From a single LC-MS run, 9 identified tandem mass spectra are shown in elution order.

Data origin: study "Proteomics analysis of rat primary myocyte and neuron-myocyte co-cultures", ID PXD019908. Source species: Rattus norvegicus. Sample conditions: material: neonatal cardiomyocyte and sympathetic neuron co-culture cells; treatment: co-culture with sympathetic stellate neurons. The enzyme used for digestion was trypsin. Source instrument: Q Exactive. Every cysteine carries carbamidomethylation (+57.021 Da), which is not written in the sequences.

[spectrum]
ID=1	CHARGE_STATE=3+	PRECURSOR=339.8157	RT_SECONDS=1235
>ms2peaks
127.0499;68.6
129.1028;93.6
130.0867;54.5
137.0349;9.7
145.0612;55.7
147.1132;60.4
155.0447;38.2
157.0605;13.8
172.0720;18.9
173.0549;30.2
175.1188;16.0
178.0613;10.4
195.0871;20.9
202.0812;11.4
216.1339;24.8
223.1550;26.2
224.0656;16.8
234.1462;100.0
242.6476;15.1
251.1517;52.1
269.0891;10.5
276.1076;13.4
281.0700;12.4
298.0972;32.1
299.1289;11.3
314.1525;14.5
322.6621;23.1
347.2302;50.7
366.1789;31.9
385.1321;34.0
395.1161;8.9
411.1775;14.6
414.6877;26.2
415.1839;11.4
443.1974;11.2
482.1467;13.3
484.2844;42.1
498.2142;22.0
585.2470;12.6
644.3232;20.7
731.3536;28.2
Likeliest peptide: DGNSCHLSK
Confidence in the match: very likely
Lower-ranked matches: nothing close
Calculated monoisotopic mass: 1016.4345 Da
Observed mass: 1016.425 Da
Ions assigned:
- y1, 147.1132
- y2, 234.1462
- y3, 347.2302
- y4, 484.2844
- y4²⁺, 242.6476
- y5, 644.3232
- y5²⁺, 322.6621
- y6, 731.3536
- y6²⁺, 366.1789
- b2, 173.0549
- y1-H2O, 129.1028
- y1-NH3, 130.0867
- y2-H2O, 216.1339
- y5-NH3²⁺, 314.1525
- y7-NH3²⁺, 414.6877
- y8-NH3²⁺, 443.1974
- b2-H2O, 155.0447
- b3-H2O, 269.0891
- a2, 145.0612
- GN internal, 172.0720
- NS internal, 202.0812
- HL-CO internal, 223.1550
- HL internal, 251.1517
- CH internal, 298.0972
- SCH internal, 385.1321
- SCHL internal, 498.2142

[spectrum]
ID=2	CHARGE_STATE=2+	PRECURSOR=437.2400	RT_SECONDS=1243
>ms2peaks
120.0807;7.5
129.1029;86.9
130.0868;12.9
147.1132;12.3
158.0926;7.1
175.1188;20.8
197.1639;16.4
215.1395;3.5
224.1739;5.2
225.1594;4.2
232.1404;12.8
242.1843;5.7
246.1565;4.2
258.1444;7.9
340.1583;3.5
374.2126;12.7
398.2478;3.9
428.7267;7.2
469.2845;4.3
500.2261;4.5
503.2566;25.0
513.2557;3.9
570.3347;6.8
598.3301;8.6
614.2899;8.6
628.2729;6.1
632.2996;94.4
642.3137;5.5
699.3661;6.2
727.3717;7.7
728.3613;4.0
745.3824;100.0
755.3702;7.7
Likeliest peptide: KLEEQAR
Confidence in the match: very likely
Lower-ranked matches: nothing close
Calculated monoisotopic mass: 872.4716 Da
Observed mass: 872.465 Da
Ions assigned:
- y1, 175.1188
- y2, 246.1565
- y3, 374.2126
- y4, 503.2566
- y5, 632.2996
- y6, 745.3824
- b2, 242.1843
- b6, 699.3661
- y1-NH3, 158.0926
- y5-H2O, 614.2899
- y6-H2O, 727.3717
- y6-NH3, 728.3613
- b2-H2O, 224.1739
- b2-NH3, 225.1594
- p-NH3²⁺, 428.7267

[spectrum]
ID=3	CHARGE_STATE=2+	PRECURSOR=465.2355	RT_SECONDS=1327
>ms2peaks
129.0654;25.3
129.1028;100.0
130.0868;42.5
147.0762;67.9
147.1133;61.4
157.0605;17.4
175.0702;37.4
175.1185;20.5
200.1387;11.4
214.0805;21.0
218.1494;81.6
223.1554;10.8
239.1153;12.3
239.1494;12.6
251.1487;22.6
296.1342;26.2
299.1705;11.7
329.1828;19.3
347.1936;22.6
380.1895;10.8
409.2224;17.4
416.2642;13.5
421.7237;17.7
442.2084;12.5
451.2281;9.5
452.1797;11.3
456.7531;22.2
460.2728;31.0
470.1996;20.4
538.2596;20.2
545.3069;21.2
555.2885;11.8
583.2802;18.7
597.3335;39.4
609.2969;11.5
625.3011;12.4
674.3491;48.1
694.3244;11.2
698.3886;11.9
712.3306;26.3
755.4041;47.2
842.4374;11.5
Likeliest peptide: SSGTHLEAK
Confidence in the match: near certain
Lower-ranked matches: nothing close
Calculated monoisotopic mass: 928.4614 Da
Organism: Rattus norvegicus
Observed mass: 928.456 Da
Ions assigned:
- y1, 147.1133
- y2, 218.1494
- y3, 347.1936
- y4, 460.2728
- y5, 597.3335
- y5²⁺, 299.1705
- y6, 698.3886
- y7, 755.4041
- y8, 842.4374
- y8²⁺, 421.7237
- b2, 175.0702
- b5, 470.1996
- b6, 583.2802
- b7, 712.3306
- y1-H2O, 129.1028
- y1-NH3, 130.0868
- y2-H2O, 200.1387
- y3-H2O, 329.1828
- b2-H2O, 157.0605
- b3-H2O, 214.0805
- b7-H2O, 694.3244
- a2, 147.0762
- a6, 555.2885
- HL-CO internal, 223.1554
- TH internal, 239.1153
- HL internal, 251.1487
- GTH internal, 296.1342
- HLE internal, 380.1895
- GTHL internal, 409.2224
- HLEA internal, 451.2281

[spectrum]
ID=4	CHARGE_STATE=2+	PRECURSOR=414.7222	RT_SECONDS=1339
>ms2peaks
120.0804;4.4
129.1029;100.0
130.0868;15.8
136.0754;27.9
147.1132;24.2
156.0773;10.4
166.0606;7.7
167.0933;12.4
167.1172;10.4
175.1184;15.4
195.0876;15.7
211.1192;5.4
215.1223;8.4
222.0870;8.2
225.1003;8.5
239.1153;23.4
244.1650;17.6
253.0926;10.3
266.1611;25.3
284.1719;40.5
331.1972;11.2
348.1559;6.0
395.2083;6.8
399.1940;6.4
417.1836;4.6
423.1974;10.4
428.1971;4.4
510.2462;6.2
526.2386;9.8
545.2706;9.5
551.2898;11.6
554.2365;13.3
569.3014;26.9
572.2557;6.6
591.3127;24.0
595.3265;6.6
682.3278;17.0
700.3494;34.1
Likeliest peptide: KMGIDHK
Confidence in the match: near certain
Lower-ranked matches: nothing close
Calculated monoisotopic mass: 827.4324 Da
Organism: Rattus norvegicus
Observed mass: 827.430 Da
Ions assigned:
- y1, 147.1132
- y2, 284.1719
- y3, 399.1940
- y5, 569.3014
- y6, 700.3494
- b5, 545.2706
- b6, 682.3278
- y1-H2O, 129.1029
- y1-NH3, 130.0868
- y2-H2O, 266.1611
- y5-H2O, 551.2898
- GIDH internal, 423.1974

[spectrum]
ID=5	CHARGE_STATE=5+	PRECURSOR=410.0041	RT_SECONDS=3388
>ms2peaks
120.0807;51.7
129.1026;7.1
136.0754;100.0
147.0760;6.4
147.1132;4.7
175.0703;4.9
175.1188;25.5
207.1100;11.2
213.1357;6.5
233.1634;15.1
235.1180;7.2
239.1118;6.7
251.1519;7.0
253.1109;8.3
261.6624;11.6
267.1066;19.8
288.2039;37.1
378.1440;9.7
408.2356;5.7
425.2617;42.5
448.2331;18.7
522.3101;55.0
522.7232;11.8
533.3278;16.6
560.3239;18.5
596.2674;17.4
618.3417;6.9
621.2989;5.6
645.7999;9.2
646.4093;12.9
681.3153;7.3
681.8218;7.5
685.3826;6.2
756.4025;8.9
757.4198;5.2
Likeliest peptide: HEEHERPEFVAYPHLR
Confidence in the match: near certain
Lower-ranked matches: nothing close
Calculated monoisotopic mass: 2044.9868 Da
Organism: Rattus norvegicus
Observed mass: 2044.984 Da
Ions assigned:
- y1, 175.1188
- y2, 288.2039
- y3, 425.2617
- y3²⁺, 213.1357
- y4, 522.3101
- y4²⁺, 261.6624
- y5, 685.3826
- y6, 756.4025
- b2, 267.1066
- b8²⁺, 522.7232
- b9²⁺, 596.2674
- b10²⁺, 645.7999
- b11²⁺, 681.3153
- y3-NH3, 408.2356
- b3-H2O, 378.1440
- a2, 239.1118
- PH internal, 235.1180
- HL internal, 251.1519
- imm(F), 120.0807
- imm(Y), 136.0754
- b11²⁺ M+1, 681.8218

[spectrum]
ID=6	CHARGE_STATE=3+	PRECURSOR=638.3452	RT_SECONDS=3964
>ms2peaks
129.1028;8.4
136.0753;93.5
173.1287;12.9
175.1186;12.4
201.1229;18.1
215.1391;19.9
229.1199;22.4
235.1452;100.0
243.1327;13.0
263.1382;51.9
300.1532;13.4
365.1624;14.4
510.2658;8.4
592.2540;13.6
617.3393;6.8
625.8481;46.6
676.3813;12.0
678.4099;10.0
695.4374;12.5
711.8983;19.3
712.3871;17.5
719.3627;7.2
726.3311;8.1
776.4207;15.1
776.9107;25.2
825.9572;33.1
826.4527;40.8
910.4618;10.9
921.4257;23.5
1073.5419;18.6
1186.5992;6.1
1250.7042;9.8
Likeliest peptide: YVVEATPGSSLNPGLRPR
Confidence in the match: very likely
Lower-ranked matches: nothing close
Calculated monoisotopic mass: 1912.0167 Da
Organism: Rattus norvegicus
Observed mass: 1912.014 Da
Ions assigned:
- y1, 175.1186
- y6, 695.4374
- y12, 1250.7042
- y12²⁺, 625.8481
- y13²⁺, 676.3813
- y14²⁺, 711.8983
- y15²⁺, 776.4207
- y16²⁺, 825.9572
- b2, 263.1382
- y6-NH3, 678.4099
- y12-NH3²⁺, 617.3393
- a2, 235.1452
- SL-CO internal, 173.1287
- SL internal, 201.1229
- VE internal, 229.1199
- imm(Y), 136.0753
- y16²⁺ M+1, 826.4527

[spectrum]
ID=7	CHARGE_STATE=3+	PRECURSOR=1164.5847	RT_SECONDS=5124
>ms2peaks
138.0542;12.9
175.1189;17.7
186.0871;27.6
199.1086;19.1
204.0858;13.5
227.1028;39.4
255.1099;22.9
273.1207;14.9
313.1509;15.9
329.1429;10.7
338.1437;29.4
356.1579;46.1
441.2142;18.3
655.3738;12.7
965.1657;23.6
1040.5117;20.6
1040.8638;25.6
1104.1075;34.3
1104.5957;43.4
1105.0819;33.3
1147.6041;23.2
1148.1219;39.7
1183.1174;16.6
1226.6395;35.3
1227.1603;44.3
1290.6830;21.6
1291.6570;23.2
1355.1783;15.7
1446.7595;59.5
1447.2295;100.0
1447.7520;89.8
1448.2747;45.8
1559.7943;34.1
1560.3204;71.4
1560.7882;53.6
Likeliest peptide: ANSTPEPSQQSASPLSAAESLESPGSNRPVVAGLR
Confidence in the match: very likely
Lower-ranked matches: nothing close
Calculated monoisotopic mass: 3490.7288 Da
Organism: Rattus norvegicus
Observed mass: 3490.732 Da
Ions assigned:
- y1, 175.1189
- y13²⁺, 655.3738
- y22²⁺, 1104.1075
- y23²⁺, 1147.6041
- y24²⁺, 1183.1174
- y25²⁺, 1226.6395
- y26²⁺, 1290.6830
- y29²⁺, 1446.7595
- y31²⁺, 1559.7943
- b2, 186.0871
- b3, 273.1207
- b3-H2O, 255.1099
- b4-H2O, 356.1579
- PSQ internal, 313.1509

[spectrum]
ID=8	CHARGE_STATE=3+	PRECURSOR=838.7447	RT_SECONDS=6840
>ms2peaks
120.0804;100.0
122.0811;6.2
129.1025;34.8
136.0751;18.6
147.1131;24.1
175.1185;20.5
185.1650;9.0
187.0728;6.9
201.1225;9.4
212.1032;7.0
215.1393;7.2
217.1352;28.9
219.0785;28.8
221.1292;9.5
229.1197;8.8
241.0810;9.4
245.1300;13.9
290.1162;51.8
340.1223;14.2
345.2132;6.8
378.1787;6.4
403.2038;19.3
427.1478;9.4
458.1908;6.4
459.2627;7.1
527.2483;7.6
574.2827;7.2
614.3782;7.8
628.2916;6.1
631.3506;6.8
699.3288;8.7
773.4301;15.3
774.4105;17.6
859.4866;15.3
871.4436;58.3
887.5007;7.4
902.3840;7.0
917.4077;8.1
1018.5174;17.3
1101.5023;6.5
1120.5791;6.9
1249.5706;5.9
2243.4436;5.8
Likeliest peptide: AM[Oxidation]ALPSSGEGLAFFTFPSIDNPTK
Confidence in the match: very likely
Lower-ranked matches: nothing close
Calculated monoisotopic mass: 2513.2148 Da
Organism: Rattus norvegicus
Observed mass: 2513.212 Da
Ions assigned:
- y1, 147.1131
- y3, 345.2132
- y4, 459.2627
- y5, 574.2827
- y7, 774.4105
- y8, 871.4436
- y9, 1018.5174
- b2, 219.0785
- b3, 290.1162
- b4, 403.2038
- b10, 917.4077
- y1-H2O, 129.1025
- y4-H2O²⁺, 221.1292
- GE internal, 187.0728
- SI internal, 201.1225
- NP internal, 212.1032
- FP-CO internal, 217.1352
- ID internal, 229.1197
- FP internal, 245.1300
- PSSGE internal, 458.1908
- PSIDN internal, 527.2483
- imm(F), 120.0804

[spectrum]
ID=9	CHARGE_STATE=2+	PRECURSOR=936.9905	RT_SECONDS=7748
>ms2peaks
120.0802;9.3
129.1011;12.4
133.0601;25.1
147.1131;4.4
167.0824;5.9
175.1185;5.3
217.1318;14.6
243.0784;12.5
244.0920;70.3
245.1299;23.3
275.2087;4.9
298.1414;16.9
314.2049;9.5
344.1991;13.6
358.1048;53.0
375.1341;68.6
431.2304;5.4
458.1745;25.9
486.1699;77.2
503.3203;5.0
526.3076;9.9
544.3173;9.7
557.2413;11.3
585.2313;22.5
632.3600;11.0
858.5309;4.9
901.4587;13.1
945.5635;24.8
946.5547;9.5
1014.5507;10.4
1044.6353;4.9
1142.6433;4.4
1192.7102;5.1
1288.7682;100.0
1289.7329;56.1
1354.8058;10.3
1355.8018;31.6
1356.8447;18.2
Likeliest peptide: [Gln->pyro-Glu]-QMDQVPFVSLIEDLKK
Confidence in the match: near certain
Lower-ranked matches: nothing close
Calculated monoisotopic mass: 1871.9703 Da
Organism: Rattus norvegicus
Observed mass: 1871.966 Da
Ions assigned:
- y1, 147.1131
- y2, 275.2087
- y4, 503.3203
- y5, 632.3600
- y7, 858.5309
- y8, 945.5635
- y9, 1044.6353
- y11, 1288.7682
- b2, 243.0784
- b3, 358.1048
- b4, 486.1699
- b5, 585.2313
- y1-H2O, 129.1011
- a4, 458.1745
- a5, 557.2413
- PF-CO internal, 217.1318
- DQ internal, 244.0920
- PF internal, 245.1299
- VPF internal, 344.1991
- MDQ internal, 375.1341
- PFVS internal, 431.2304
- PFVSL internal, 544.3173
- imm(F), 120.0802